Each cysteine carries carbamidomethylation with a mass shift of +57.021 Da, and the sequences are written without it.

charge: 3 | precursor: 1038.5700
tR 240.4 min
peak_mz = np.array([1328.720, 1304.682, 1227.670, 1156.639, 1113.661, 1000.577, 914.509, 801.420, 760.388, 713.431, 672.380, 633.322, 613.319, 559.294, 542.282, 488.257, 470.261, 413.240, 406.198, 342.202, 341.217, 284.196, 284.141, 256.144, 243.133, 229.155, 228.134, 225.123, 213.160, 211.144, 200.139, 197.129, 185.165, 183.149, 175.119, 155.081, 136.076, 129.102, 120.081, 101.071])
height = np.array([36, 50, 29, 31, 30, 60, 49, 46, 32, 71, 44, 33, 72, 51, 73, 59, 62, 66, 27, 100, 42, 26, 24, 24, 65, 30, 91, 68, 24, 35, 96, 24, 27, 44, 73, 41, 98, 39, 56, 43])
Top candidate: (ac)-RVGAGAPVYLAAVLEYLTAEILELAGNAAR, probability 0.90
Modifications: acetylation on the N-terminus
Share of listed intensity explained: 41%
Backbone bonds with an ion: 9 of 29
Residues whose order the peaks leave open: R1-L17, E20-I21, G26-A29
Labelled peaks: 342.202 [internal VLE]; 136.076 [immonium Y]; 228.134 [internal VGA]; 175.119 [y1]; 413.240 [internal AVLE]; 488.257 [y5]; 559.294 [y6]; 914.509 [y9]; 801.420 [y8]; 672.380 [y7]; 1328.720 [y13]; 1156.639 [y11]; 1227.670 [y12]; 406.198 [internal LEY]; 284.196 [internal AVL]

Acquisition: Organism: Homo sapiens. How were the ions fragmented? By HCD.